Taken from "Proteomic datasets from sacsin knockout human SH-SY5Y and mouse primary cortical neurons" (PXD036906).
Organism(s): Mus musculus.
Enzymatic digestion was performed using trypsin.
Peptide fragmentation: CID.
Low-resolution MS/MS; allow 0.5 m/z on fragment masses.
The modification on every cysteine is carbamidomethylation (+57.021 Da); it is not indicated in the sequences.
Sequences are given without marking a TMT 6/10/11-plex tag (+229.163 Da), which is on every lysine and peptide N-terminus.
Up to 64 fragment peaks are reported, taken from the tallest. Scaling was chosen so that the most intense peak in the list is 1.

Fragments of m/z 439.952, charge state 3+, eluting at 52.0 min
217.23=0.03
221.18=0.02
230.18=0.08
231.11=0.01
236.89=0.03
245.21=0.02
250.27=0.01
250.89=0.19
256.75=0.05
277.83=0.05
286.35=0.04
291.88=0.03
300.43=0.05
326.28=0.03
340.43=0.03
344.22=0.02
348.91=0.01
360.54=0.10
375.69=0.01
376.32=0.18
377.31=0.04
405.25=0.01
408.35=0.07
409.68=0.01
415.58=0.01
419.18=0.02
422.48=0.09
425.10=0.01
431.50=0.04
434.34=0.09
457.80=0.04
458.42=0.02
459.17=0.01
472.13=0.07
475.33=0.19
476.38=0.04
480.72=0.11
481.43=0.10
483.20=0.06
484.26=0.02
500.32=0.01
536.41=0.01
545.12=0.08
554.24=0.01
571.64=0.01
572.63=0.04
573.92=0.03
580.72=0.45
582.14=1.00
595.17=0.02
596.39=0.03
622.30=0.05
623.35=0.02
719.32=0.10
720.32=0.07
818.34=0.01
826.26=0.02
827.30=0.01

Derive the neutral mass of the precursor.
1316.834 Da, from (m/z − 1.00728) × 3.

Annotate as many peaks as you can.
b2 2+ 250.89
y4 2+ 360.54
y1 376.32
y1 13C 377.31
b5 2+ 422.48
p-H2O 3+ 434.34
y2 475.33
y2 13C 476.38
b2-NH3 483.20
b2-NH3 13C 484.26
b3-NH3 582.14
y3 622.30
y3 13C 623.35
y4 719.32

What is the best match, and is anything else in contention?
NRVPFVK
Reliability: 99%
Not ruled out: none in contention

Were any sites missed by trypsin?
The sequence shows 1: after R2.

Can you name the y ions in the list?
y1, y2, y3 and y4.